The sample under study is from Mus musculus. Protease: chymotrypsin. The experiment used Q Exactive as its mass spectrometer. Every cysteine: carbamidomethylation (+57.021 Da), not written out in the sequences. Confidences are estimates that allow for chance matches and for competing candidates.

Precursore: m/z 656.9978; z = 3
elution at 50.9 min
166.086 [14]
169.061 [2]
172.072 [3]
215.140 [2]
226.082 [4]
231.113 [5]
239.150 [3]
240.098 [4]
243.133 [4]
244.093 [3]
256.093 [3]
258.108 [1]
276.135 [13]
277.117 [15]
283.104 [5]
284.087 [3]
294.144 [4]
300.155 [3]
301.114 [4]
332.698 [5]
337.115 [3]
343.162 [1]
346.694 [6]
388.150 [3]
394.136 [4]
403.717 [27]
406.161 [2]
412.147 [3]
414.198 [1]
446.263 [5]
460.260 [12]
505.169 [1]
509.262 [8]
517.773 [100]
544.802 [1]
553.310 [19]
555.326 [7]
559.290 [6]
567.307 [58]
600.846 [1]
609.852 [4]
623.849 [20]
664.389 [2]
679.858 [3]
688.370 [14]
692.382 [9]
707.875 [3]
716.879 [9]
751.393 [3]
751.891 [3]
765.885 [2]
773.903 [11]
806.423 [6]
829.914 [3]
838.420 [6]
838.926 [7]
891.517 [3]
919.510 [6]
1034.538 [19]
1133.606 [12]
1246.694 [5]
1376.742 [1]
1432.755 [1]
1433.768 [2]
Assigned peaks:
mz,ion
166.086,y1
294.144,y2
555.326,b5
692.382,b6
346.694,b6^2+
806.423,b7
403.717,b7^2+
919.510,b8
460.260,b8^2+
1034.538,b9
517.773,b9^2+
1133.606,b10
567.307,b10^2+
1246.694,b11
623.849,b11^2+
688.370,b12^2+
1432.755,b13
716.879,b13^2+
773.903,b14^2+
838.420,b15^2+
276.135,y2-18
277.117,y2-17
406.161,y3-17
239.150,b2-17
509.262,b9-17^2+
679.858,b12-17^2+
707.875,b13-18^2+
829.914,b15-17^2+
664.389,a6
891.517,a8
172.072,int GN
215.140,int LE-28
226.082,int NE-18
240.098,int EQ-18
243.133,int LE
244.093,int NE
258.108,int EQ
283.104,int EGN-18
300.155,int LGE
301.114,int EGN
343.162,int NID
414.198,int LEGN
838.926,b15^2+ isotope
1433.768,b13 isotope
Rank 1: VRLGEHNIDVLEGNEQF [99%]
Mods: none; Matched intensity: 85%; From protein: Trypsin (P00761); Taxon: Sus scrofa; Neutral mass: 1967.972 Da; Cleavage: one end was not made by the enzyme